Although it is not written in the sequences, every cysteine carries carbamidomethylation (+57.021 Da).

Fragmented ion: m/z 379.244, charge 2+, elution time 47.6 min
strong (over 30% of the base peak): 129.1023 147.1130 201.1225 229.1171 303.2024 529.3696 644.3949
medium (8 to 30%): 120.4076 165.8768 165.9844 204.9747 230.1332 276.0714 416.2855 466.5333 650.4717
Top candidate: IDLIGVK
Confidence: 99%
Alternative assignments: -
Modifications: none
Elemental formula: C35H64N8O10
Share of listed intensity explained: 72%
Backbone bonds with an ion: 5 of 6
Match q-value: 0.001
Neutral mass: 756.473 Da
Stretches of unproven order: G5-V6
Annotation: 147.1130 [y(1)], 303.2024 [y(3)], 416.2855 [y(4)], 529.3696 [y(5)], 644.3949 [y(6)], 229.1171 [b(2)], 129.1023 [y(1)-H2O], 201.1225 [a(2)]

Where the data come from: The origin of the sample is Bacillus amyloliquefaciens. Conditions of this sample: strain: Ba168 (CGMCC 6462); material: culture supernatant proteins; medium: inorganic nitrogen medium (glucose, ammonium sulfate); time: 72 h; extract: ammonium sulfate precipitate, tryptic digest. Digestion was done with trypsin. The mass spectrometer was Q Exactive.